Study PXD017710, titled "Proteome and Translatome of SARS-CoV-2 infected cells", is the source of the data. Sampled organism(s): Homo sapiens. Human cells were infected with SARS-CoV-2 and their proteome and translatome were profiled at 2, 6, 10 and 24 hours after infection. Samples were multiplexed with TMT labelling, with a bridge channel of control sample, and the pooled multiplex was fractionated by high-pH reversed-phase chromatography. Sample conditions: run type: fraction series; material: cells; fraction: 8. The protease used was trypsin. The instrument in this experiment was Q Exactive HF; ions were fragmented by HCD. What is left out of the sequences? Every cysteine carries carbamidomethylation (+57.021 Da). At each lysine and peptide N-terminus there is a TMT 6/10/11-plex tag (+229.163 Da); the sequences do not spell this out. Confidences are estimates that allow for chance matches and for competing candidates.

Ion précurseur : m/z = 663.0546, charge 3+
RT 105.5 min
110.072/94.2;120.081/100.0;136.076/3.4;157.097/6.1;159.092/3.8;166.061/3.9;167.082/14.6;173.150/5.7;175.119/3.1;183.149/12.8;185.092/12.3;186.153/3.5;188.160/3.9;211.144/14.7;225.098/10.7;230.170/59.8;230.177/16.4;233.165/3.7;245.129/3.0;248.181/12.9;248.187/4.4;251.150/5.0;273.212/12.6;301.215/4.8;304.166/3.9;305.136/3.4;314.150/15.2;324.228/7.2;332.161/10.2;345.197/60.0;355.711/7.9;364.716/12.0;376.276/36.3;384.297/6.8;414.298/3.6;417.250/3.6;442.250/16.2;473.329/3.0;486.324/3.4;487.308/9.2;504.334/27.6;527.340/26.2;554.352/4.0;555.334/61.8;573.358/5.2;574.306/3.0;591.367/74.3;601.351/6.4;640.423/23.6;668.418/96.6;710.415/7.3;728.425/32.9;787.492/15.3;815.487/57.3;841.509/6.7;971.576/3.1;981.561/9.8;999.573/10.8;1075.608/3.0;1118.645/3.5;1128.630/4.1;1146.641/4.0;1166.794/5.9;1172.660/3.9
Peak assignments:
120.081 Imm-F
668.418 b4
110.072 Imm-H
591.367 y3
555.334 b3
345.197 b1
230.170 intact tag
815.487 b5
376.276 y1
728.425 y4
504.334 y2
527.340 a3
640.423 a4
442.250 b2
787.492 a5
314.150 internal FPS-H2O
211.144 internal PI
167.082 internal PS-H2O
183.149 internal PI-CO
185.092 internal PS
364.716 y4++
999.573 b7
225.098 internal HS
332.161 internal FPS
981.561 b7-H2O
487.308 y2-NH3
355.711 y4-H2O++
710.415 y4-H2O
324.228 internal PIL
841.509 y5
157.097 internal PS-CO
573.358 y3-H2O
251.150 internal IH
1128.630 b8-H2O
1146.641 b8
1172.660 y8
1118.645 a8
486.324 y2-H2O
971.576 a7
1075.608 y7
245.129 internal FP
Possible identities:
#1 DPILFPSFIHSQK, 99%
Mods: only the fixed ones
Elemental formula: C89[13C]8H149N19[15N]2O23
Calculated monoisotopic mass: 1986.1344 Da
Share of listed intensity explained: 89%
Source protein: Catalase (CAT, P04040)
Measured neutral mass: 1986.142 Da